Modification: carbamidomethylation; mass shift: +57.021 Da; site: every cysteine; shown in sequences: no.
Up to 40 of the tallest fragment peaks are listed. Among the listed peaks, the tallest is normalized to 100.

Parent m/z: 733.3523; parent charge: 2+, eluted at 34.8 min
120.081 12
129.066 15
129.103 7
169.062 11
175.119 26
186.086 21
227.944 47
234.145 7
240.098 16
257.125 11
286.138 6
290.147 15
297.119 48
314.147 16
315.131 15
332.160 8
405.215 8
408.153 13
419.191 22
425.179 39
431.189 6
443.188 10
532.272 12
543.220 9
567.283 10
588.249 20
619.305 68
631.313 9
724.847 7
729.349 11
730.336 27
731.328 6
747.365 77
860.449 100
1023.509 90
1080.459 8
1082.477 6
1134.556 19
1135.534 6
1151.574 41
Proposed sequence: EGQQYLQSIEDR
Confidence: 0.99
Modified residues: none
Molecular formula: C61H96N18O24
Intensity explained: 80%
Cleavages seen: 9 of 11
From protein: Succinate dehydrogenase [ubiquinone] iron-sulfur subunit, mitochondrial (Sdhb, G5BZN6)
Precursor neutral mass: 1464.690 Da
Peak identities:
* 169.062 = b2-H2O
* 175.119 = y1
* 186.086 = int. GQ
* 257.125 = int. QQ
* 290.147 = y2
* 297.119 = b3-H2O
* 314.147 = int. GQQ
* 315.131 = b3
* 405.215 = int. QYL
* 419.191 = y3
* 425.179 = b4-H2O
* 443.188 = b4
* 532.272 = y4
* 567.283 = y9-H2O²⁺
* 588.249 = b5-H2O
* 619.305 = y5
* 631.313 = y10-H2O²⁺
* 729.349 = y6-H2O
* 730.336 = y6-NH3
* 747.365 = y6
* 860.449 = y7
* 1023.509 = y8
* 1134.556 = y9-NH3
* 1151.574 = y9

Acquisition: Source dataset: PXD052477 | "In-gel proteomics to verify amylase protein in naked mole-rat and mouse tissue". Species listed for the study: Mus musculus and Heterocephalus glaber. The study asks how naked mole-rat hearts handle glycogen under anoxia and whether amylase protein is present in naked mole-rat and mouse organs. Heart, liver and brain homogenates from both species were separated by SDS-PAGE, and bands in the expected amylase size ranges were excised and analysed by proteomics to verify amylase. The sample: extract: in-gel tryptic digest. The digesting enzyme was trypsin. Acquired on Orbitrap Exploris 480 with HCD.